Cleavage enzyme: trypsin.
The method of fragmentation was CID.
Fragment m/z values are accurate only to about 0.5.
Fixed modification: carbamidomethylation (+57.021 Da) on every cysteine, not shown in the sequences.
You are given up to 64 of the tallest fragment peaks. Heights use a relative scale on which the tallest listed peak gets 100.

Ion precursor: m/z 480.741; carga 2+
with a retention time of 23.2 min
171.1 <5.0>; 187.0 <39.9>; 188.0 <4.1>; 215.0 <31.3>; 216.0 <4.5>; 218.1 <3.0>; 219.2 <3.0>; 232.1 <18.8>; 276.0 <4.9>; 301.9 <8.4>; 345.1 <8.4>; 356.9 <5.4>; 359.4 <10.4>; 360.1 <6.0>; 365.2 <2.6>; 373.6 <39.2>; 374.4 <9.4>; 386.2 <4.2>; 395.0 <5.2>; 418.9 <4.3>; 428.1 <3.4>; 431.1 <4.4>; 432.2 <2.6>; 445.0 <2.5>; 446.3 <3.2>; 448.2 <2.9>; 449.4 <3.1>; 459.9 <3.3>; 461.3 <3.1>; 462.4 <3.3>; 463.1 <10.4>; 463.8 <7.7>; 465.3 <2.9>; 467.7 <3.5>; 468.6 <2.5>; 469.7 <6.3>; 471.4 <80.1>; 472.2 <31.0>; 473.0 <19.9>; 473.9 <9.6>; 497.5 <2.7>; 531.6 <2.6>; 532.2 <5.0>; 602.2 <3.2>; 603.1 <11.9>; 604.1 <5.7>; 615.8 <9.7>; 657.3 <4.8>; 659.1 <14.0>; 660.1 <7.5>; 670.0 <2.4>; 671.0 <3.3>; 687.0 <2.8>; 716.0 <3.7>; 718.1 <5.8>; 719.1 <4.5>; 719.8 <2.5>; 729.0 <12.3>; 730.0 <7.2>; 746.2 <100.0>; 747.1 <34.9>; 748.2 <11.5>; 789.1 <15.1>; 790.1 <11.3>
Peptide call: DVSGEQLGR
Assignment confidence: 0.98
Formula: C38H65N13O16
Calculated monoisotopic mass: 959.4672 Da
Share of listed intensity explained: 57%
Bond coverage: 5 of 8
Measured neutral mass: 959.467 Da
Order not fixed by the main ion series: D1-V2, E5-Q6, G8-R9
Peak assignments: 187.0 is a2 | 215.0 is b2 | 232.1 is y2 | 301.9 is b3 | 345.1 is y3 | 373.6 is y7 2+ | 471.4 is precursor-H2O 2+ | 602.2 is y5 | 659.1 is y6 | 660.1 is y6 M+1 | 729.0 is b7 | 730.0 is b7 M+1 | 746.2 is y7 | 747.1 is y7 M+1